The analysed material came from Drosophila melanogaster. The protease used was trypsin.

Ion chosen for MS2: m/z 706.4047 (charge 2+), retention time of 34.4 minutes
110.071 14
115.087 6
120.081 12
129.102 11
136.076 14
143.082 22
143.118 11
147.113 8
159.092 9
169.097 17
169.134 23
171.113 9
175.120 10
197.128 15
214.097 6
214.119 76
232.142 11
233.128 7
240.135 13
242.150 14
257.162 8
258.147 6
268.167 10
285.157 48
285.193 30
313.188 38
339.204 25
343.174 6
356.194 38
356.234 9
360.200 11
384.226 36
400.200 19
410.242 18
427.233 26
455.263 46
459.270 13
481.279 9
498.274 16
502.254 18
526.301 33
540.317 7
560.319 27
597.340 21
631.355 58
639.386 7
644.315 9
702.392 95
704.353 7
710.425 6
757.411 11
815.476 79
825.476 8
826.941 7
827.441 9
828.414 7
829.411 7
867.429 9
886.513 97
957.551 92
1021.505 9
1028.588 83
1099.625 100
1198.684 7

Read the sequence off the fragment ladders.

The precursor, m/z 706.4047 with charge state 2+, has neutral mass 1410.795 Da.

y series read C-terminus first; origin at water plus a proton (19.018):
y1 175.120: +156.102 = R
y2 232.142: +57.022 = G
y3 360.200: +128.058 = Q
y4 459.270: +99.070 = V
y5 560.319: +101.049 = T
y6 631.355: +71.036 = A
y7 702.392: +71.037 = A
y8 815.476: +113.084 = L/I
y9 886.513: +71.037 = A
y10 957.551: +71.038 = A
y11 1028.588: +71.037 = A
y12 1099.625: +71.037 = A
Taking the last y ion from MH+ leaves 312.18 = residues left unassigned

b ladder from the N-terminus, baseline proton = 1.007:
b2 143.082: +142.075 = perhaps A + A
b3 214.119: +71.037 = A
b4 313.188: +99.069 = V
b5 384.226: +71.038 = A
b6 455.263: +71.037 = A
b7 526.301: +71.038 = A
b8 597.340: +71.039 = A
b9 710.425: +113.085 = L/I

So far the sequence reads {142.075}AVAAAALAATVQGR, with masses in place of the unread parts. L = Leu or Ile.

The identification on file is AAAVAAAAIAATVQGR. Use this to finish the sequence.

Gap 142.075 -> AA (142.074)
Peptide mass: 1410.794 Da (calculated).

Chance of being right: 99%
Explained peaks: 115.087 [a2+], 143.082 [b2+], 143.118 [internal AV-CO], 171.113 [internal AV], 175.120 [y1+], 214.119 [b3+], 232.142 [y2+], 242.150 [internal AAV], 285.157 [internal VQG], 285.193 [a4+], 313.188 [b4+], 343.174 [y3-NH3+], 356.234 [a5+], 360.200 [y3+], 384.226 [b5+], 455.263 [b6+], 459.270 [y4+], 526.301 [b7+], 560.319 [y5+], 597.340 [b8+], 631.355 [y6+], 702.392 [y7+], 710.425 [b9+], 815.476 [y8+], 886.513 [y9+], 957.551 [y10+], 1028.588 [y11+], 1099.625 [y12+]